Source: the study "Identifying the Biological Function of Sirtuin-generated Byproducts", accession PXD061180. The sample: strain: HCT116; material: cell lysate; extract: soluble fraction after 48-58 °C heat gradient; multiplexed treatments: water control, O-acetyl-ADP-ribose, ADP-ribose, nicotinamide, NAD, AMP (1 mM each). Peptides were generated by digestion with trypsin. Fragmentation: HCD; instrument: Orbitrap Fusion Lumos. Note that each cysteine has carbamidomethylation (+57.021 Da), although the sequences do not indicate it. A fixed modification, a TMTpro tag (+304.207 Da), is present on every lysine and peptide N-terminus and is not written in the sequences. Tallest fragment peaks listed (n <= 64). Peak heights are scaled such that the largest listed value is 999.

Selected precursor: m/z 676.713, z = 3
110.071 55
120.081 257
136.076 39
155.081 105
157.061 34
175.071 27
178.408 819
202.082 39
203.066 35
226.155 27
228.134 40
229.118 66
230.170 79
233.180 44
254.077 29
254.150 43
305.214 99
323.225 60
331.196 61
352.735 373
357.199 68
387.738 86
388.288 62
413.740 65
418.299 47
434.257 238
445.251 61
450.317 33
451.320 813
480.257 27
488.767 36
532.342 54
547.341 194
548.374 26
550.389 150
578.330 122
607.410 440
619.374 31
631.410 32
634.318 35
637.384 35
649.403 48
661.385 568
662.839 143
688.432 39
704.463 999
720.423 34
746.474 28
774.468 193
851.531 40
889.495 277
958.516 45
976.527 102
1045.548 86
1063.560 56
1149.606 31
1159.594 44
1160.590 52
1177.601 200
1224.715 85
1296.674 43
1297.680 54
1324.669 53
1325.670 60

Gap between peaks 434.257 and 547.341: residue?
Subtraction gives 113.084, which matches the residue mass of leucine or isoleucine (L/I) (113.084).

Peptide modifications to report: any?
Negative.

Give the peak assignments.
451.32: y1 +K
550.39: y2 +V
607.41: y3 +G
704.46: y4 +P
352.74: y4^2
851.53: y5 +F
434.26: b1 +E
547.34: b2 +L
661.39: b3 +N
774.47: b4 +L
889.50: b5 +D
976.53: b6 +S
1063.56: b7 +S
1177.60: b8 +N
1324.67: b9 +F
958.52: b6-18
1045.55: b7-18
1159.59: b8-18
746.47: a4
1149.61: a8
1296.67: a9
155.08: internal PG
157.06: internal SS-18
175.07: internal SS
202.08: internal SN
203.07: internal DS
228.13: internal LN
229.12: internal LD
254.15: internal PGV
120.08: imm F
305.21: tag ion
1160.59: b8-18 M+1
1297.68: a9 M+1
1325.67: b9 M+1

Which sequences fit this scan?
ELNLDSSNFPGVK
Probability correct: 99%

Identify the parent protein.
Adenomatous polyposis coli protein (APC, P25054), residues 74 to 86.

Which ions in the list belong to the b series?
b1, b2, b3, b4, b5, b6, b7, b8 and b9.

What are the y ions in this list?
y1, y2, y3, y4 and y5.

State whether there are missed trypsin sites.
The peptide contains none.